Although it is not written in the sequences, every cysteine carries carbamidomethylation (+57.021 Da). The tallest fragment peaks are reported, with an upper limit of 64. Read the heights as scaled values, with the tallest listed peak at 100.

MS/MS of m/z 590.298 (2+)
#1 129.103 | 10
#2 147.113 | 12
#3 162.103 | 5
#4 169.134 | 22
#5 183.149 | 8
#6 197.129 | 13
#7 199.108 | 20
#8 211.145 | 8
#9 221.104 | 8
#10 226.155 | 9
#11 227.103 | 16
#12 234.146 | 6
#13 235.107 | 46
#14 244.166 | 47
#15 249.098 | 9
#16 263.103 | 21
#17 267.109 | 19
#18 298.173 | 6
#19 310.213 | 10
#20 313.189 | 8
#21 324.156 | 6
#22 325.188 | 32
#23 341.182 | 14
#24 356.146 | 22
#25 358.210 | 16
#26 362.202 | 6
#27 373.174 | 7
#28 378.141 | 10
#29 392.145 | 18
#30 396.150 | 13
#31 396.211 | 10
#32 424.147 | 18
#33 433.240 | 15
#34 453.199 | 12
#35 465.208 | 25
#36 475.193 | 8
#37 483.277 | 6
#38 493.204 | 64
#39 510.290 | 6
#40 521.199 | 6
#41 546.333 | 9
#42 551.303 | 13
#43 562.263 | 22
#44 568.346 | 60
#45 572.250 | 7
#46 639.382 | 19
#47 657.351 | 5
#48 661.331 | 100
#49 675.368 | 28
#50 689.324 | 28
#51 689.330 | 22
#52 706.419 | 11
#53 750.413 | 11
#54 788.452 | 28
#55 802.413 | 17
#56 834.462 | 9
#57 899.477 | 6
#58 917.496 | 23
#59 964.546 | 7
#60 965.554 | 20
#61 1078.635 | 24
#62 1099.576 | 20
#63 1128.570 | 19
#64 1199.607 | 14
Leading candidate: DFEIELAQSK (prob. 99%)
PTMs: none
Formula: C52H82N12O19
Backbone bonds with an ion: 7 of 9
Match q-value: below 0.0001
Taxon: Trichoplusia ni
Measured neutral mass: 1178.581 Da
Marked peaks: {"129.103": "y1-H2O", "147.113": "y1", "234.146": "y2", "235.107": "a2", "263.103": "b2", "362.202": "y3", "392.145": "b3", "433.240": "y4", "657.351": "y6-H2O", "675.368": "y6", "788.452": "y7", "899.477": "y8-H2O", "917.496": "y8"}

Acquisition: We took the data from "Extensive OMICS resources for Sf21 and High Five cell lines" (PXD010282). The study covers Spodoptera frugiperda and Trichoplusia ni. Conditions of this sample: strain: High Five; material: cells; extract: tryptic peptides, high pH reversed-phase prefractionated; method: MaxQuant Andromeda peak list, HCD FTMS. Proteolysis was carried out with trypsin. Processing: isotope clusters collapsed and converted to charge 1; other peaks left as measured.